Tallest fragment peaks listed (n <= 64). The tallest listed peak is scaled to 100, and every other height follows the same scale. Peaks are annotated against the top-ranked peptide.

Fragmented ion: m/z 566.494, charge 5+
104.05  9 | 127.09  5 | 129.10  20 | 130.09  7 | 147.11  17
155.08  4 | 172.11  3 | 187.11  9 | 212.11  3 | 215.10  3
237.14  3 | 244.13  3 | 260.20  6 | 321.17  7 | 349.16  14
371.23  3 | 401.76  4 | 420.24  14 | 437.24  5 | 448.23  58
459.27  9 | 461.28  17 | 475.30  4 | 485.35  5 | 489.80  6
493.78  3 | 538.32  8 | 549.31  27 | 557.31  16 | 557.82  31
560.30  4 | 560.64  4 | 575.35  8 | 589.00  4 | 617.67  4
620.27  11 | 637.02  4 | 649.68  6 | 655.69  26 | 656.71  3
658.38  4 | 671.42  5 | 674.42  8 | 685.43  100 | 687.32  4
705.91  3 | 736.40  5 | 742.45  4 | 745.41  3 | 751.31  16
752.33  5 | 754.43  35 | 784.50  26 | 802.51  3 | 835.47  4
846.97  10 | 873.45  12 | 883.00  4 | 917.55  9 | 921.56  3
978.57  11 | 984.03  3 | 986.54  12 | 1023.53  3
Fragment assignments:
ion	m/z
Imm-M	104.05
y1-H2O	129.10
y1-NH3	130.09
y1	147.11
y4	485.35
y18^3	617.67
b6	620.27
y20^3	655.69
y6	671.42
b7-CH4SO	687.32
y13^2	705.91
y7	742.45
b7	751.31
y14^2	754.43
y16^2	846.97
Sequence: SM[+15.9949]ITGNMIGGSAGQPPKKDEAAGEPLKK
Probability: 75%
Other possibilities: SMITGNM[+15.9949]IGGSAGQPPKKDEAAGEPLKK (15%)
Measured neutral mass: 2827.434 Da
Probable co-eluting peptide: GPGHVPLSQLK (2+), giving b2 155.08, b3 212.11, y2 260.20, b4 349.16, b5 448.23, y6 685.43, y7 784.50, y9 978.57, b10 986.54

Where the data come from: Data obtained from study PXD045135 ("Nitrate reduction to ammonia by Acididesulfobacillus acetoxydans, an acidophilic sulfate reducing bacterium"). Species sampled: Acididesulfobacillus acetoxydans. Conditions of this sample: strain: DSM 29876; material: cells; medium: anoxic basal medium with glycerol and yeast extract; time: mid-exponential phase; treatment: sulfate as electron acceptor (20 mM sulfate). The proteins were cleaved with trypsin. Fragmentation: HCD; instrument: Orbitrap Exploris 480.